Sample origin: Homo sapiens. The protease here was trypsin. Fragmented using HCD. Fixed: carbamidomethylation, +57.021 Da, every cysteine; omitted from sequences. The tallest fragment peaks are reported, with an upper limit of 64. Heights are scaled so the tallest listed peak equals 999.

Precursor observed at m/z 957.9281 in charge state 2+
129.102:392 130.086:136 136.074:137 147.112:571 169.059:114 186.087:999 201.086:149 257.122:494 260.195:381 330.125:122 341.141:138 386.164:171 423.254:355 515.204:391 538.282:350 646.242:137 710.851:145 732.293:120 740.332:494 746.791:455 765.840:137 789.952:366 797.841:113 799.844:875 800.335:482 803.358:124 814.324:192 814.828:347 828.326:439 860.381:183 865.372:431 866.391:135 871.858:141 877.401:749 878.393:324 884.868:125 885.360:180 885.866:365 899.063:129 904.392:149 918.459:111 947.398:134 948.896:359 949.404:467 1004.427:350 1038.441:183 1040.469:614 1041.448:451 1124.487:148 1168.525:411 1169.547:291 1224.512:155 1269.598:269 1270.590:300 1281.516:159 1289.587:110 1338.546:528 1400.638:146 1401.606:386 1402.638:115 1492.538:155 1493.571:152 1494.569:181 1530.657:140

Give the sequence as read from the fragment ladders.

For precursor m/z 957.9281 and charge 2+: neutral mass 1913.842 Da.

y series, C-terminal residue first, counted from water plus a proton (19.018):
y1 147.112: +128.094 = K
y2 260.195: +113.083 = L/I
y3 423.254: +163.059 = Y
y4 538.282: +115.028 = D
y6 740.332: +202.050 = a mass that would fit D + S
y7 877.401: +137.069 = H
y8 1040.469: +163.068 = Y
y10 1269.598: +229.129 = a mass that would fit K + T
y11 1400.638: +131.040 = M
Subtract the last y ion from the whole peptide (MH+): 514.21 = an unassigned stretch

Stepping through the b ions from the N-terminus, beginning from a proton (1.007):
b2 186.087: +185.080 = a mass that would fit A + N, or G + Q
b3 257.122: +71.035 = A
b4 386.164: +129.042 = E
b5 515.204: +129.040 = E
b6 646.242: +131.038 = M
b? 1038.441: +392.199 = an unassigned stretch

Together the steps give <185.080>AEEM<229.129>YH<202.050>DYLK, with each open stretch written as its mass. Each L may be isoleucine.

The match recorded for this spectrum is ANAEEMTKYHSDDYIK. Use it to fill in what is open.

The gap of 185.080 is AN, calculated 185.080.
The gap of 229.129 is TK, calculated 229.143.
The gap of 202.050 is SD, calculated 202.059.
Its calculated mass is 1913.847 Da, and the precursor gives 1913.842.

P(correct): 99%
Assigned peaks:
  129.102 y1-H2O
  130.086 y1-NH3
  136.074 immonium Y
  147.112 y1
  169.059 b2-NH3
  186.087 b2
  201.086 internal AE
  257.122 b3
  260.195 y2
  330.125 internal AEE
  386.164 b4
  423.254 y3
  515.204 b5
  538.282 y4
  646.242 b6
  740.332 y6
  746.791 b13^2+
  828.326 b14^2+
  860.381 y7-NH3
  865.372 y14^2+
  877.401 y7
  884.868 b15^2+
  949.404 precursor-NH3^2+
  1038.441 b9
  1040.469 y8
  1269.598 y10
  1270.590 y10 13C
  1400.638 y11